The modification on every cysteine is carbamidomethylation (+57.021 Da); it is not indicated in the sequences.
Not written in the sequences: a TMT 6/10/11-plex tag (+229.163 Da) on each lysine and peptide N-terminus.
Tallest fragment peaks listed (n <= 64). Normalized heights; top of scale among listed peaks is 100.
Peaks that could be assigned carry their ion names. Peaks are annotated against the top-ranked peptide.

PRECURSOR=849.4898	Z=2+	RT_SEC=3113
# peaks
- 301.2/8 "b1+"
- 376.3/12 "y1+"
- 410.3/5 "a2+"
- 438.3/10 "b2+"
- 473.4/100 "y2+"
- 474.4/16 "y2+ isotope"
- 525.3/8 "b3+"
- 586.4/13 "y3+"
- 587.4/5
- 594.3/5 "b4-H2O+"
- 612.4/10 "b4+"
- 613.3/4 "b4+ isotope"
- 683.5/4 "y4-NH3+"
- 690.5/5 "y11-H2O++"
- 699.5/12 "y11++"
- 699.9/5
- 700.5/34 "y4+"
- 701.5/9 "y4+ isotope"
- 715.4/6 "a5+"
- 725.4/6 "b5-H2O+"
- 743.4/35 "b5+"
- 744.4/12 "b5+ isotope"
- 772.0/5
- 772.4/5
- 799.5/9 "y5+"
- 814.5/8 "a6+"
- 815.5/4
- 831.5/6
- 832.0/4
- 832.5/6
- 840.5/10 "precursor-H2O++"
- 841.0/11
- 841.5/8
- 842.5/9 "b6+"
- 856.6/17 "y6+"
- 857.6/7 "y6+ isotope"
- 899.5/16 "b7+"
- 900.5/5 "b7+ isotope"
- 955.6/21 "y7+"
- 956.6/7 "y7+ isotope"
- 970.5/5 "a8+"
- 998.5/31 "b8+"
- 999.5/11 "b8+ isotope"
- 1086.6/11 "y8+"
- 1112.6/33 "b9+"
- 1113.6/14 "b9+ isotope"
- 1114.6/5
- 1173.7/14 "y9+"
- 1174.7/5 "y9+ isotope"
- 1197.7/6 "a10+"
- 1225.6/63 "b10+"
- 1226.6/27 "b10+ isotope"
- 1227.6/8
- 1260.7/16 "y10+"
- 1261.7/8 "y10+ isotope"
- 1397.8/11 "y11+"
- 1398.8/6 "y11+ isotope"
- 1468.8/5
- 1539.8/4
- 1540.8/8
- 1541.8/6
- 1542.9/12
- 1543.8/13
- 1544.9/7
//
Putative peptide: AHSSMVGVNLPK (prob. 0.99)
PTMs: only the fixed ones
Calculated mass: 1696.9700 Da
Matched intensity: 84%
Backbone bonds with an ion: 11 of 11
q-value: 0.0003
Source protein: Phosphoglycerate kinase 1 (PGK1, Q3T0P6)
Neutral mass: 1696.965 Da
Stretches of unproven order: none

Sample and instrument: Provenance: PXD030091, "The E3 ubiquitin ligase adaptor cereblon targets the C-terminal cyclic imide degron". The study covers Homo sapiens and Bos taurus. Experimental condition: material: eye lens; extract: tryptic peptides, high-pH reversed-phase fraction; fraction: 4. Cleavage enzyme: trypsin. MS/MS on Orbitrap Fusion Lumos, fragmentation by CID. Low-resolution MS/MS; allow 0.5 m/z on fragment masses.